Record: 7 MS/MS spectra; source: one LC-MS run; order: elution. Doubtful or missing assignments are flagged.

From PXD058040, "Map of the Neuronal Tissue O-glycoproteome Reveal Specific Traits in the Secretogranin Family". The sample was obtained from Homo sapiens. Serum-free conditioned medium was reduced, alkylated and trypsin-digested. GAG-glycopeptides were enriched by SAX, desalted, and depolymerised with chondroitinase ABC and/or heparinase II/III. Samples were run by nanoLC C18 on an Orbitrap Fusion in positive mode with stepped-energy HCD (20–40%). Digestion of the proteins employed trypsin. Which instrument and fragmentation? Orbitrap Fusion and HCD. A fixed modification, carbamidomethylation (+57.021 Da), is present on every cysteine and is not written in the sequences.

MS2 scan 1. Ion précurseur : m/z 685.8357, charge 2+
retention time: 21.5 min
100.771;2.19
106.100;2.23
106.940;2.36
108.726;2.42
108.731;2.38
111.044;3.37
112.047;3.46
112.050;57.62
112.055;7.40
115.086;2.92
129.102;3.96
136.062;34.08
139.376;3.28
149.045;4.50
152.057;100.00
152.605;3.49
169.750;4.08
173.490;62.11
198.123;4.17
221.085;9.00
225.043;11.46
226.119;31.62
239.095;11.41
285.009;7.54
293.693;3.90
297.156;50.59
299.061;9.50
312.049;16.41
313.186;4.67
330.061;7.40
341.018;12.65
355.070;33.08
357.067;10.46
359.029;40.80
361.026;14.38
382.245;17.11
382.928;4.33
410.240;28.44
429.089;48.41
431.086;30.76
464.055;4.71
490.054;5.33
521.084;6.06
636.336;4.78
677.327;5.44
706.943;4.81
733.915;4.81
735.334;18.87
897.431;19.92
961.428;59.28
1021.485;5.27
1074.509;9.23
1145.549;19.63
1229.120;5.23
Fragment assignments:
y6 735.334
y8 961.428
y9 1074.509
y10 1145.549
b2 226.119
b3 297.156
b4 410.240
b6 636.336
y1-18 129.102
y8-64 897.431
a2 198.123
a4 382.245
precursor-17(2+) 677.327
int. QAL 313.186
Rank 1: PQALPEPM[Oxidation]QESK
Chance of being right: 70%
Neutral mass: 1369.657 Da

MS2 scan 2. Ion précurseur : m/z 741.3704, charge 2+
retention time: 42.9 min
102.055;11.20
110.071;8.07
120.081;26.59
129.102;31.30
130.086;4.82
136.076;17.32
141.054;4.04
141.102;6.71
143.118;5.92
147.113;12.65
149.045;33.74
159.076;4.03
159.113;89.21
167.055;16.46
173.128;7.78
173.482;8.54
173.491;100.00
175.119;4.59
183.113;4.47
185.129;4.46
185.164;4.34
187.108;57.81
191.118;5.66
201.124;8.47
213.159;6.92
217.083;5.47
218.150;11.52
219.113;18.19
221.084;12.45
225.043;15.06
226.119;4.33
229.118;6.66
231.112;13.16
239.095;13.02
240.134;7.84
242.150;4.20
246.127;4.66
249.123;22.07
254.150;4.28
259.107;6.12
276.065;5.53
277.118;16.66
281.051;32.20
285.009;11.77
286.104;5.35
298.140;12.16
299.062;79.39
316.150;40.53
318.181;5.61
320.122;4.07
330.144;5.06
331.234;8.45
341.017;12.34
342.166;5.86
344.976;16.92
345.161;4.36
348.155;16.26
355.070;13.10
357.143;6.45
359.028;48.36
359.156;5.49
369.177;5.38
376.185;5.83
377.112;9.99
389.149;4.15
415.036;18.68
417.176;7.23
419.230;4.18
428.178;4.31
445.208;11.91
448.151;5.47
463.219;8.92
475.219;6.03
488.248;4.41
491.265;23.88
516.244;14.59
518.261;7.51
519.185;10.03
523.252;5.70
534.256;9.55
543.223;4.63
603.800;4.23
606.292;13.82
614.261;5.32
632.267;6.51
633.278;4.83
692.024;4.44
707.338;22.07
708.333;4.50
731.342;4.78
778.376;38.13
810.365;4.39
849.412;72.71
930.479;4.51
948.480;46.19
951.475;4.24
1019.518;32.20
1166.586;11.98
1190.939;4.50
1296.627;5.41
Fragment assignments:
y1 147.113
y2 218.150
y3 331.234
y4 491.265
y5 606.292
y6 707.338
y7 778.376
y8 849.412
y9 948.480
y10 1019.518
y11 1166.586
b2 187.108
b3 316.150
b4 463.219
b5 534.256
y1-18 129.102
y1-17 130.086
y2-17 201.124
y9-18 930.479
b3-18 298.140
b4-18 445.208
b5-18 516.244
a2 159.113
int. AVA 242.150
int. FAV 318.181
int. EFA-18 330.144
int. CIA 345.161
int. EFA 348.155
int. AATD 359.156
int. VEF 376.185
int. TDC 377.112
int. DCI 389.149
int. ATDC 448.151
E immonium 102.055
F immonium 120.081
Rank 1: SVEFAVAATDCIAK
Chance of being right: 99%
Explained intensity: 47% | Bonds covered: 12 of 13 | Source protein: Alpha-2-HS-glycoprotein (AHSG, P12763) | Taxon: Bos taurus | Neutral mass: 1480.726 Da | Stretches of unproven order: S1-V2

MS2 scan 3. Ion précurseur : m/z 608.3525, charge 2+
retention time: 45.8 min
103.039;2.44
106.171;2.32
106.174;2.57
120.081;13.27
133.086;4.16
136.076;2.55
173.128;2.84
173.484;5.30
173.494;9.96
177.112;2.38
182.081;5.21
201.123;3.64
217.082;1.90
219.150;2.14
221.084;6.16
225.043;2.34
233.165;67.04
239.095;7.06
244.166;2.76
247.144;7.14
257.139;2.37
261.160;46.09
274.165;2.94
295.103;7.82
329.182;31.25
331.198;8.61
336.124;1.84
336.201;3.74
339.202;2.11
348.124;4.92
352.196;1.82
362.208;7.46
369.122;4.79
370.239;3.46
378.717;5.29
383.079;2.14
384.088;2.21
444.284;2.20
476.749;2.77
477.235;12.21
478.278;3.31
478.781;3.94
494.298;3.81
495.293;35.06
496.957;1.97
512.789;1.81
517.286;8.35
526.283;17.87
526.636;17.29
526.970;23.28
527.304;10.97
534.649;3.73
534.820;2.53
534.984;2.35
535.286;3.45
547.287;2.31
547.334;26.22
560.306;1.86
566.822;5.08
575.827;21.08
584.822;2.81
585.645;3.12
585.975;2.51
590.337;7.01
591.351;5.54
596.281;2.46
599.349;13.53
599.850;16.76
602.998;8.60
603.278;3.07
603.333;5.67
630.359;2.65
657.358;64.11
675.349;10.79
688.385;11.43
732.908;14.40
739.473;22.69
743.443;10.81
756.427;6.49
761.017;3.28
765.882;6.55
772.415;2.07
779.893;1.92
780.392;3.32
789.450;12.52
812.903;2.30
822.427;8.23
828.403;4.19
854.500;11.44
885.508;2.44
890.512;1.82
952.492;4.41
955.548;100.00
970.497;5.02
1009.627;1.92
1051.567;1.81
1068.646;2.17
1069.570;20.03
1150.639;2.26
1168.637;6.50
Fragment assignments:
y2 244.166
y3 331.198
y4 444.284
y7 739.473
y7(2+) 370.239
y8 854.500
y9 955.548
y9(2+) 478.278
y10(2+) 534.820
b2 261.160
b3 362.208
b4 477.235
b8 885.508
a2 233.165
precursor-18(2+) 599.349
F immonium 120.081
y9(2+) iso1 478.781
precursor-18(2+) iso1 599.850
Rank 1: FITDPVVLSPK
Chance of being right: 99%
Explained intensity: 37% | Bonds covered: 7 of 10 | Source protein: Inosine-5'-monophosphate dehydrogenase 2 (IMPDH2, P12268) | Taxon: Homo sapiens | Neutral mass: 1214.690 Da | Stretches of unproven order: P5-V7, P10-K11

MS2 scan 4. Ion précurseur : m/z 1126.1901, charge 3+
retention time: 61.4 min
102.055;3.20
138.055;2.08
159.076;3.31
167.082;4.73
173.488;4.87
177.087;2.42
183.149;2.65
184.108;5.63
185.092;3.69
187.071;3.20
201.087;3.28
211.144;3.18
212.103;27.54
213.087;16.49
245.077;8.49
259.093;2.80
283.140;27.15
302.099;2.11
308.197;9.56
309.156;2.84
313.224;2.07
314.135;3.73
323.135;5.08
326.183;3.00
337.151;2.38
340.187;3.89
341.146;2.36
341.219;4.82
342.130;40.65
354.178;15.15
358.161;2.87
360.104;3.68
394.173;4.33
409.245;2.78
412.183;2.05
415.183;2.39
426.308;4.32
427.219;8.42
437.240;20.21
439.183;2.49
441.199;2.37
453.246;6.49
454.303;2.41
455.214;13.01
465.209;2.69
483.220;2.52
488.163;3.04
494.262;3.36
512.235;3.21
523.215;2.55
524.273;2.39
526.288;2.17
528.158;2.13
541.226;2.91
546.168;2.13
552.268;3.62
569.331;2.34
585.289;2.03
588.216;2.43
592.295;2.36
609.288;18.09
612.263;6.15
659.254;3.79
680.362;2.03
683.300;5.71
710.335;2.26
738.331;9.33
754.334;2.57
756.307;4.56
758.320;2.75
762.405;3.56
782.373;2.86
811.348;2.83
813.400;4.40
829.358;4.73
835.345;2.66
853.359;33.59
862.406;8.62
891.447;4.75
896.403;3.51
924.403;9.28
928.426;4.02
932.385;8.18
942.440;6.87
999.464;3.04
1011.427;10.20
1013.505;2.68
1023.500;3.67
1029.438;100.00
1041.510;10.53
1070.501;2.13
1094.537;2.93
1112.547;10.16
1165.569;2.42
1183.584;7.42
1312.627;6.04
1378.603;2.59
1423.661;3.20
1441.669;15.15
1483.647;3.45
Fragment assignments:
y2 177.087
y9 932.385
y10 1029.438
y14 1483.647
b4 341.219
b5 454.303
b6 569.331
b8 813.400
b9 942.440
b10 1041.510
b11 1112.547
b12 1183.584
b13 1312.627
b14 1441.669
y2-18 159.076
y10-18 1011.427
b7-18 680.362
b10-18 1023.500
b11-18 1094.537
b12-18 1165.569
b14-18 1423.661
a4 313.224
a5 426.308
int. PNA 283.140
int. EGD 302.099
int. IPP 308.197
int. EPN-18 323.135
int. EIP 340.187
int. EPN 341.146
int. PDE 342.130
int. PNAA 354.178
int. IDE 358.161
int. DED 360.104
int. EPNA 412.183
int. GIDE 415.183
int. EIPP 437.240
int. VPDE 441.199
int. PNAAV 453.246
int. PDEI 455.214
int. PPLEG 494.262
int. PLEGD 512.235
int. PDEIP 552.268
int. PPLEGD 609.288
E immonium 102.055
Rank 1: LGLGIDEDEVAAEEPNAAVPDEIPPLEGDEDAS
Chance of being right: 90%
Explained intensity: 60% | Bonds covered: 14 of 32 | Source protein: Heat shock protein HSP 90-beta (HSP90AB1, P08238) | Taxon: Homo sapiens | Neutral mass: 3375.548 Da | Stretches of unproven order: L1-G4, E7-D8, P15-V19, P20-I23, P25-D31, A32-S33

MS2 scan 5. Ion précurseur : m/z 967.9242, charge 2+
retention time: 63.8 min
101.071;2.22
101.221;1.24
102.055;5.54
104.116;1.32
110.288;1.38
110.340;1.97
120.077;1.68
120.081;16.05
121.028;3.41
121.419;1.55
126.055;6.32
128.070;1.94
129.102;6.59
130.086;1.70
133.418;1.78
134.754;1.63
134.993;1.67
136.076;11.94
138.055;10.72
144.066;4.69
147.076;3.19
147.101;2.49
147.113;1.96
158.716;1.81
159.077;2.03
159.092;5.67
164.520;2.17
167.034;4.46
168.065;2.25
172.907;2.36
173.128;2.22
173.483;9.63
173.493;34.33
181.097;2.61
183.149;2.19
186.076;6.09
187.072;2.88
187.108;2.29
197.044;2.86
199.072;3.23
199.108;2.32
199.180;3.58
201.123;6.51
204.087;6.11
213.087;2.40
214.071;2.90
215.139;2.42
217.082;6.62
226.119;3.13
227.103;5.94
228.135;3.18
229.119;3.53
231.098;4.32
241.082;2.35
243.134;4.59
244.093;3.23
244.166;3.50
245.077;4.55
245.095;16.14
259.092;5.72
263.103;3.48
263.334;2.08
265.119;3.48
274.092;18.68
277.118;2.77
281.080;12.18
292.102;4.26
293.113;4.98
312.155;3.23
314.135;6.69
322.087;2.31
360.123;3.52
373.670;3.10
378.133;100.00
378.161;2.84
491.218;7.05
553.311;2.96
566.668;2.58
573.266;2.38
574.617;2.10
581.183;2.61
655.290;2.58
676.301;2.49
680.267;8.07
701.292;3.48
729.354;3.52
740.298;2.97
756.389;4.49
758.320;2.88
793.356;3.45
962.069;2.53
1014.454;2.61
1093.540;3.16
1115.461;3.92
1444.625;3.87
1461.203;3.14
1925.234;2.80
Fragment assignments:
y2 281.080
y3 378.133
y4 491.218
b2 293.113
b6 701.292
b7 758.320
b10 1115.461
b13 1444.625
y2-64 217.082
y3-64 314.135
y3-18 360.123
b7-18 740.298
a1 102.055
a2 265.119
F immonium 120.081
Y immonium 136.076
Rank 1: EYFGGFGEVESIELPM[Oxidation]D
Chance of being right: 80%
Neutral mass: 1933.834 Da

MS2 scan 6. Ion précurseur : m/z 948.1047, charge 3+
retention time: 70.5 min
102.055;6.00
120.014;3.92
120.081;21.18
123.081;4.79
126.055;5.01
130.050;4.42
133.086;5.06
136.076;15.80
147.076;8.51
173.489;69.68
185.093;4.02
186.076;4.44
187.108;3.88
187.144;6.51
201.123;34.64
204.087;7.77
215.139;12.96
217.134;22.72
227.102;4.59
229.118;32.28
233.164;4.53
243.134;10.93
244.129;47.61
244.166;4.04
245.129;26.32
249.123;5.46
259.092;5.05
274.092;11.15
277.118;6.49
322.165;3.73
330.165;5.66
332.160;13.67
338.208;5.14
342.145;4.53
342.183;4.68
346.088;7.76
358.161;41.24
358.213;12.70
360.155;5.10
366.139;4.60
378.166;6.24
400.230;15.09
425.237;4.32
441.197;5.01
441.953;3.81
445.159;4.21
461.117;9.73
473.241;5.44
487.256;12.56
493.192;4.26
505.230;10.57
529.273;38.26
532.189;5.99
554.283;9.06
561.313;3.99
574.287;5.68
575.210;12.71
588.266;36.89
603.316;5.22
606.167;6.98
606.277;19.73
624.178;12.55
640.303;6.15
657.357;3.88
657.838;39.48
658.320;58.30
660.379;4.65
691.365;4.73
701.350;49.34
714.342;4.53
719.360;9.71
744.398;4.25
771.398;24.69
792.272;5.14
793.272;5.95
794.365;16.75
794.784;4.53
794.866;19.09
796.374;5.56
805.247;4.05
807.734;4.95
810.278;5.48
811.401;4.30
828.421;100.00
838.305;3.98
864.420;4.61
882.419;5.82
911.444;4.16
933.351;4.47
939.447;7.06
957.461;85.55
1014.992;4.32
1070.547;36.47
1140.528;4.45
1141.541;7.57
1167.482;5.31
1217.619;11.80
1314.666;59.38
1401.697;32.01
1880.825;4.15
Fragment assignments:
y1 147.076
y2 244.129
y3 400.230
y4 529.273
y5 658.320
y6 771.398
y7 828.421
y8 957.461
y9 1070.547
y10 1217.619
y11 1314.666
y11(2+) 657.838
y12 1401.697
y12(2+) 701.350
b2 229.118
b3 358.161
b4 505.230
b5 606.277
b6 719.360
b7 882.419
y1-17 130.050
y2-17 227.102
y5-18 640.303
y7-17 811.401
y8-18 939.447
b5-18 588.266
b7-18 864.420
a2 201.123
a3 330.165
a6 691.365
int. SP 185.093
int. VS 187.108
int. TI-28 187.144
int. TI 215.139
int. PF-28 217.134
int. LE 243.134
int. PF 245.129
int. FT 249.123
int. EE 259.092
int. EF 277.118
int. SPF 332.160
int. DDD 346.088
int. PFL 358.213
int. EFT-18 360.155
int. EFT 378.166
int. DDDV 445.159
int. DDDD 461.117
int. PFLE 487.256
int. PFLEGL 657.357
E immonium 102.055
F immonium 120.081
Y immonium 136.076
Rank 1: DLEFTIYDDDDVSPFLEGLEERPQ
Chance of being right: 99%
Explained intensity: 75% | Bonds covered: 18 of 23 | Source protein: Proteasome subunit alpha type-1 (PSMA1, P25786) | Taxon: Homo sapiens | Neutral mass: 2841.292 Da | Stretches of unproven order: D1-L2, D8-V12

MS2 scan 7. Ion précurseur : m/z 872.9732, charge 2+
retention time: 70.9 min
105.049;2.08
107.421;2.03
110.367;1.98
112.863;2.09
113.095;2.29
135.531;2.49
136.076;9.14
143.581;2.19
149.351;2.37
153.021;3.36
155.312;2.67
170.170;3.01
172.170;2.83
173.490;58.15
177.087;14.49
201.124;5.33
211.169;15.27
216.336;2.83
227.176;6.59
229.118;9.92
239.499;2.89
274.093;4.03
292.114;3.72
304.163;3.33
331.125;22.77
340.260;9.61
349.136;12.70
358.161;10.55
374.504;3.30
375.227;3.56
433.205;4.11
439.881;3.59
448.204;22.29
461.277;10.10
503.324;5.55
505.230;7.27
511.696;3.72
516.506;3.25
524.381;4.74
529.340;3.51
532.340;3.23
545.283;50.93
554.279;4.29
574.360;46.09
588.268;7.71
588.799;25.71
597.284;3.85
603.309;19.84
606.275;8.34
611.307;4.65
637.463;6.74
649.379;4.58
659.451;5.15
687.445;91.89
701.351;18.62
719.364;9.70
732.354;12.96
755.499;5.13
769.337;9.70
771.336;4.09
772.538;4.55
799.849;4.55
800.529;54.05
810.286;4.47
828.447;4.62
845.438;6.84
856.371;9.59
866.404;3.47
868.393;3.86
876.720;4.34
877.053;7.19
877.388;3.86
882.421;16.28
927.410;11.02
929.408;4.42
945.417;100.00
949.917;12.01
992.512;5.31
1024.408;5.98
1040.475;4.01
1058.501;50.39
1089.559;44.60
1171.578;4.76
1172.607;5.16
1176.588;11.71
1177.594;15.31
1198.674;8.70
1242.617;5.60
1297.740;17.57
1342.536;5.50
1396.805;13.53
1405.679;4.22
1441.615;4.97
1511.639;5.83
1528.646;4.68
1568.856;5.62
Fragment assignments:
y2 177.087
y3 292.114
y4 349.136
y5 448.204
y10 945.417
y11 1058.501
y12 1171.578
y13 1242.617
y14 1405.679
b2 227.176
b3 340.260
b4 503.324
b5 574.360
b6 687.445
b7 800.529
b11 1198.674
b12 1297.740
b13 1396.805
b15 1568.856
y4-18 331.125
y10-18 927.410
a6 659.451
a7 772.538
int. EV-28 201.124
int. EV 229.118
int. LIYA 461.277
int. PDGEVV 597.284
Y immonium 136.076
Rank 1: LLIYAILPDGEVVGDSA
Chance of being right: 99%
Explained intensity: 50% | Bonds covered: 11 of 16 | Source protein: Alpha-2-macroglobulin (A2M, Q7SIH1) | Taxon: Bos taurus | Neutral mass: 1743.932 Da | Stretches of unproven order: P8-E11, S16-A17